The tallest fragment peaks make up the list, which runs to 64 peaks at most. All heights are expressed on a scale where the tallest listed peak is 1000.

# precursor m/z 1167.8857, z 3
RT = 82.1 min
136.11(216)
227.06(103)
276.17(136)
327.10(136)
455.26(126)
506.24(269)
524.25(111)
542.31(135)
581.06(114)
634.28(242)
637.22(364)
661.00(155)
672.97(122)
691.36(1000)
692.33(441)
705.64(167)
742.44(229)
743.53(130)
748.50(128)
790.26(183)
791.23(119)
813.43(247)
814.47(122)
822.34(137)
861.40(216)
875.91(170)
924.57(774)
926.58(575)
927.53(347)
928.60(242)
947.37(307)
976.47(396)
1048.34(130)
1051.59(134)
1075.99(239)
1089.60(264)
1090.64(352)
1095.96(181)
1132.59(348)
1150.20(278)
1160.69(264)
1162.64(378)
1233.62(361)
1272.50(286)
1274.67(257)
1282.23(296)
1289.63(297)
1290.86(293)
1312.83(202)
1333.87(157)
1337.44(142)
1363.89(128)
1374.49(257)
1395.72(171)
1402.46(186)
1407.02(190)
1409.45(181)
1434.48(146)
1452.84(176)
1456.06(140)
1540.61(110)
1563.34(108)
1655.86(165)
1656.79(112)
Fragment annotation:
  276.17 y2+ +EK
  506.24 y4+ +TE
  634.28 y6+ +GA
  691.36 y7+ +G
  790.26 y8+ +V
  861.40 y9+ +A
  976.47 y10+ +D
  1132.59 y12+ +GV
  1233.62 y13+ +T
  875.91 y18++
  924.57 y19++ +P
  455.26 b4+
  542.31 b5+ +S
  742.44 b7+ +SL
  813.43 b8+ +A
  926.58 b9+ +I
  1089.60 b10+ +Y
  1160.69 b11+ +A
  581.06 b11++
  1289.63 b12+ +E
  1452.84 b13+ +Y
  524.25 b5-H2O+
  136.11 Imm-Y
  692.33 y7+ M+1
  743.53 b7+ M+1
  791.23 y8+ M+1
  814.47 b8+ M+1
  927.53 b9+ M+1
Likeliest peptide: KNVLSSLAIYAEYSDPESDGETGVDAVGGATEEK
Assignment confidence: 99%
Theoretical neutral mass: 3500.6318 Da | Share of listed intensity explained: 53% | Cleavages seen: 20 of 33 | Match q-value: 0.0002 | Organism: Mus musculus

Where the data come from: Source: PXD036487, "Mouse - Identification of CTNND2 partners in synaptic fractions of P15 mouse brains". This sample is of Mus musculus origin. Conditions of this sample: strain: Swiss; material: brain synaptic membrane fraction; time: postnatal day 15. The proteins had been digested by trypsin. Measured on Orbitrap Fusion (HCD). Fragments were measured at unit resolution, so match them within 0.5 m/z.